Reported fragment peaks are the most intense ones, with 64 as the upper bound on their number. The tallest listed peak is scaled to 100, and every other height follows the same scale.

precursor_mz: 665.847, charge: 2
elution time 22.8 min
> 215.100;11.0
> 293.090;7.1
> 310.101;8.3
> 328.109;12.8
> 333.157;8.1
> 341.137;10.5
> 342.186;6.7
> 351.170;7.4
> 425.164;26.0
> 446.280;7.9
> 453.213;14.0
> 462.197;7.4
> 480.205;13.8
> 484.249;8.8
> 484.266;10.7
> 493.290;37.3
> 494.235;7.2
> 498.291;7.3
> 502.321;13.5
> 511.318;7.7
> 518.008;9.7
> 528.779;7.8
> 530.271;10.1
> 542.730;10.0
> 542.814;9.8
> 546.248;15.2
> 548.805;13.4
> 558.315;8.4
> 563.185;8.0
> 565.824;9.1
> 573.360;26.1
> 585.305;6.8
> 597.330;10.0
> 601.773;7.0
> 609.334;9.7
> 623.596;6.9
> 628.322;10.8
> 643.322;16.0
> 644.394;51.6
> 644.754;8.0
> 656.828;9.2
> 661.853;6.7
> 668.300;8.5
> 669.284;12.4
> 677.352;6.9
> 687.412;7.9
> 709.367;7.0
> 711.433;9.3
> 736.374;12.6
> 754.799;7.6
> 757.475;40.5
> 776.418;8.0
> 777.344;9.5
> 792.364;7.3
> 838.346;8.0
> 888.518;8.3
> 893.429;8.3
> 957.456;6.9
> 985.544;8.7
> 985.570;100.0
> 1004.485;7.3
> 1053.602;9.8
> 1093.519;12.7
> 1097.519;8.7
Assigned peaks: [(502.321, "y(4)"), (573.360, "y(5)"), (644.394, "y(6)"), (757.475, "y(7)"), (888.518, "y(8)"), (985.570, "y(9)"), (493.290, "y(9)^2"), (548.805, "y(10)-H2O^2"), (328.109, "b(3)-H2O"), (425.164, "b(4)-H2O"), (669.284, "b(6)-H2O")]
Potential peptides:
#1 ESEPMLAALLEK 0.99
Chemical formula: C58H99N13O20S | Organism: Akkermansia muciniphila | Residues whose order the peaks leave open: E1-E3, L9-K12

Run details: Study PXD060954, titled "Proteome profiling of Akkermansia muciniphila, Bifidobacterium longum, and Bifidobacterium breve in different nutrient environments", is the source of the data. The sample was obtained from Akkermansia muciniphila ATCC BAA-835. Sample conditions: strain: ATCC BAA-835; treatment: monoculture; medium: BHI base medium; material: cell pellet; time: 24 h. Protease for the digest: trypsin. Instrument of acquisition: timsTOF Pro.